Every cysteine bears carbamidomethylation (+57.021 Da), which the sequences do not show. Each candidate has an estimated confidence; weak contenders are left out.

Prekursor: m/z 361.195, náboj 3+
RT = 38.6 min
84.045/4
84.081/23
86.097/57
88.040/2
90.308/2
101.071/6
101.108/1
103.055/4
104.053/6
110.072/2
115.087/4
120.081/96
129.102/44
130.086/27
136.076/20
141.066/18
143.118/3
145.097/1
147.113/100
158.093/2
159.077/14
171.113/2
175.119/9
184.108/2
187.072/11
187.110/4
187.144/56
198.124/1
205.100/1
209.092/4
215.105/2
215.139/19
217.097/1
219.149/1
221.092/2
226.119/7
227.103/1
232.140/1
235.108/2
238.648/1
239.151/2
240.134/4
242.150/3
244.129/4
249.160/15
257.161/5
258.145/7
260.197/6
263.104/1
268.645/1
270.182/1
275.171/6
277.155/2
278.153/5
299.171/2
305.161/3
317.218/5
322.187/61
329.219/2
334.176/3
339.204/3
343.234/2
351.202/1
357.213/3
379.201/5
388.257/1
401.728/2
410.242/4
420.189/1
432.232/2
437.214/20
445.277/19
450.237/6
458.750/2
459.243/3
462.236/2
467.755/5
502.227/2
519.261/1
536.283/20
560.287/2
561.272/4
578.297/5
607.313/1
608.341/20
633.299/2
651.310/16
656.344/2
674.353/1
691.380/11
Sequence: FDKLQATMK
Probability: 99%
Could also be: none in contention
Mods: none
Calculated monoisotopic mass: 1080.5638 Da
Protein match: Uncharacterized protein (PBR_1961, D8DWD1)
Position in protein: 61-69
Measured neutral mass: 1080.563 Da
Stretches of unproven order: none
Peak labels: 147.113 y1 | 278.153 y2 | 379.201 y3 | 450.237 y4 | 578.297 y5 | 691.380 y6 | 410.242 y7(2+) | 467.755 y8(2+) | 263.104 b2 | 129.102 y1-H2O | 130.086 y1-NH3 | 432.232 y4-H2O | 560.287 y5-H2O | 561.272 y5-NH3 | 674.353 y6-NH3 | 401.728 y7-NH3(2+) | 458.750 y8-H2O(2+) | 459.243 y8-NH3(2+) | 244.129 b4-NH3(2+) | 235.108 a2 | 242.150 int(LQ) | 357.213 int(DKL) | 84.045 imm Q-NH3 | 84.081 imm K-NH3 | 86.097 imm L/I | 88.040 imm D | 101.071 imm Q | 101.108 imm K | 104.053 imm M | 120.081 imm F

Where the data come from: organism=Segatella baroniae B14. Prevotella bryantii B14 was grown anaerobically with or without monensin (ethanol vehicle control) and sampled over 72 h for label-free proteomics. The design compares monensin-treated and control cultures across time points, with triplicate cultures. The sample: strain: B14; material: cells; medium: M2-B. The digest was prepared with trypsin. Spectra were recorded on Q Exactive HF using HCD fragmentation.